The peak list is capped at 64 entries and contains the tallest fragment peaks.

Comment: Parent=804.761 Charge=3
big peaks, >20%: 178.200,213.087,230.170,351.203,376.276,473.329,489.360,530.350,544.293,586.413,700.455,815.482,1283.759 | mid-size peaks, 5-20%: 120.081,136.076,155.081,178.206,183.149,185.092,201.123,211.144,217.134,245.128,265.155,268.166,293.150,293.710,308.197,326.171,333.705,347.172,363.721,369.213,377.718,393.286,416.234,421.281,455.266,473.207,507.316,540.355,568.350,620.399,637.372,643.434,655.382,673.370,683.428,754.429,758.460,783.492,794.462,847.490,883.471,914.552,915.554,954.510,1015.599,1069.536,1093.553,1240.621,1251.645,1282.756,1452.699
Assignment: FPPLISINENDPDLM[+15.9949]NPIK[+229.1629]
Estimated probability: 99%
Explained intensity: 45%; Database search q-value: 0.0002
Peak labels:
586.413 → y3
376.276 → y1
230.170 → whole tag
700.455 → y4
489.360 → y2
421.281 → internal-PPLI
568.350 → b5
308.197 → internal-PPL
455.266 → b4
217.134 → a2
326.171 → internal-PDL
783.492 → y5-CH4SO
120.081 → F immonium
1452.699 → b13
245.128 → b2
1240.621 → b11
683.428 → y4-NH3
293.710 → y3++
540.355 → a5
473.207 → internal-PDLM[+15.9949]
847.490 → y5
637.372 → b6-H2O
655.382 → b6

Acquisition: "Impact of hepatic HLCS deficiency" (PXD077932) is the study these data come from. organism=Mus musculus. Enzymatic digestion was performed using trypsin. These are HCD spectra acquired on Orbitrap Fusion Lumos.